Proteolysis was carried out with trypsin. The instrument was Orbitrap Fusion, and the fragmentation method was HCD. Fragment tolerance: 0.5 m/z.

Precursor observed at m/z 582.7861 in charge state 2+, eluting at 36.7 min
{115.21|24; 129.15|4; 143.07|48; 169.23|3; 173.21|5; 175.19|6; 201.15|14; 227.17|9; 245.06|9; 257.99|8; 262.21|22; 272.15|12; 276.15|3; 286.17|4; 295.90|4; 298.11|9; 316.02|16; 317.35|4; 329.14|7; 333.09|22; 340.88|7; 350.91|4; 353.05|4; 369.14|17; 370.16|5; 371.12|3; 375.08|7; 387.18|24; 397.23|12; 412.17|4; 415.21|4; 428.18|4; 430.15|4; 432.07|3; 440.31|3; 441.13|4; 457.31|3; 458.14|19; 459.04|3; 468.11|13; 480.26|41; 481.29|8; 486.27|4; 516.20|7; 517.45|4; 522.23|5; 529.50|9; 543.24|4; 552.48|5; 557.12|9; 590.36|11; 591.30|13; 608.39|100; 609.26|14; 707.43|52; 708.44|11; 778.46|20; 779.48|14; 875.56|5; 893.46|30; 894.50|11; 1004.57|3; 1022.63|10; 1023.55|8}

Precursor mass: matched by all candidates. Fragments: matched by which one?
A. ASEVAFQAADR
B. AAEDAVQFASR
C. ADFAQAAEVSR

Select B (AAEDAVQFASR).

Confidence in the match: 0.99
Fragment annotation: 115.21 -> a2; 143.07 -> b2; 175.19 -> y1; 245.06 -> y2-NH3; 262.21 -> y2; 272.15 -> b3; 333.09 -> y3; 369.14 -> b4-H2O; 387.18 -> b4; 440.31 -> b5-H2O; 458.14 -> b5; 459.04 -> b5+i; 480.26 -> y4; 481.29 -> y4+i; 590.36 -> y5-H2O; 591.30 -> y5-NH3; 608.39 -> y5; 609.26 -> y5+i; 707.43 -> y6; 708.44 -> y6+i; 778.46 -> y7; 893.46 -> y8; 894.50 -> y8+i; 1004.57 -> y9-H2O; 1022.63 -> y9; 1023.55 -> y9+i